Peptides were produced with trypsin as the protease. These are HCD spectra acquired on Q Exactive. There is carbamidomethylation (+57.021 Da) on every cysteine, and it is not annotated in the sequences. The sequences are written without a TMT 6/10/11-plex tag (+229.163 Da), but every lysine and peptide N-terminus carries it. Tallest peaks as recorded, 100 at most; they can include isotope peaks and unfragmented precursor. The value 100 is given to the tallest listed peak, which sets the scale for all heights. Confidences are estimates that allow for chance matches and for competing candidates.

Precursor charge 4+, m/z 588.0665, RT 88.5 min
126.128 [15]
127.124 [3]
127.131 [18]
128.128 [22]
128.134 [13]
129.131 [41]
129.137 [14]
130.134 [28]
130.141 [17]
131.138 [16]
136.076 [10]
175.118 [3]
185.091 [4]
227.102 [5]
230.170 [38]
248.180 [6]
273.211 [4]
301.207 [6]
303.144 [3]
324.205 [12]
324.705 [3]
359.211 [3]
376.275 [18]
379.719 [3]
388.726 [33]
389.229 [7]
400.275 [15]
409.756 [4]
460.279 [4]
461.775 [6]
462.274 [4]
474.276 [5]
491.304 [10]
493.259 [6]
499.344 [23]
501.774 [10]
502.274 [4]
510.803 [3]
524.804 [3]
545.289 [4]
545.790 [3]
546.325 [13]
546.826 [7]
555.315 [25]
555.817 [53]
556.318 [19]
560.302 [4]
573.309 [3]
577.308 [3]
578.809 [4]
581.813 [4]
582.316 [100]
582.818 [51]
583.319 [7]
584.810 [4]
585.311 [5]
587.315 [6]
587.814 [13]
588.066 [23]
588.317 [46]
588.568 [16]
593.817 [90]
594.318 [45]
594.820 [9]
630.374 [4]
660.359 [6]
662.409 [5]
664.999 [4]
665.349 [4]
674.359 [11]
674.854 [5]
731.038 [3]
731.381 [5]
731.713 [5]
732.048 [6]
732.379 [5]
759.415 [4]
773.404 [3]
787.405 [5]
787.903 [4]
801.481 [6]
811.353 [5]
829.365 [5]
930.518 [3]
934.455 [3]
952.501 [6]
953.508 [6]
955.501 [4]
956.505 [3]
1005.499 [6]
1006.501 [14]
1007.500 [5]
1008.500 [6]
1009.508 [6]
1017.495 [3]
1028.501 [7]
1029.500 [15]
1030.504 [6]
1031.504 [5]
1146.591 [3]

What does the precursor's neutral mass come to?
Mass (neutral) 2348.237 Da, computed as (m/z − 1.00728) × 4.

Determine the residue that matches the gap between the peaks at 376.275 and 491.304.
The interval measures 115.029 and matches aspartate (D), residue mass 115.027.

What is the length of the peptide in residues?
16 residues in total.

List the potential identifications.
AVVYRETDPSPEERDK
Probability correct: 99%

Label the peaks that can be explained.
126.128 reporter
127.124 reporter
127.131 reporter
128.128 reporter
128.134 reporter
129.131 reporter
129.137 reporter
130.134 reporter
130.141 reporter
131.138 reporter
136.076 Imm-Y
185.091 int(PS)
227.102 int(PE)
230.170 tag ion
273.211 a1
301.207 b1
324.205 y3^2
324.705 y3^2 M+1
376.275 y1
379.719 y4-18^2
388.726 y4^2
389.229 y4^2 M+1
400.275 b2
409.756 b5^2
474.276 b6^2
491.304 y2
493.259 y6-17^2
499.344 b3
501.774 y6^2
502.274 y6^2 M+1
524.804 b7^2
545.289 y7^2
545.790 y7^2 M+1
573.309 b8-18^2
582.316 b8^2
582.818 b8^2 M+1
583.319 b8^2 M+2
584.810 y8-18^2
585.311 y8-18^2 M+1
588.066 precursor^4
588.317 precursor^4 M+1
588.568 precursor^4 M+2
593.817 y8^2
594.318 y8^2 M+1
594.820 y8^2 M+2
630.374 y3-17
662.409 b4
665.349 b10-18^2
674.359 b10^2
674.854 b10^2 M+1
759.415 y4-17
787.405 b12^2
787.903 b12^2 M+1
801.481 b5-17
930.518 b6-17
1146.591 b8-17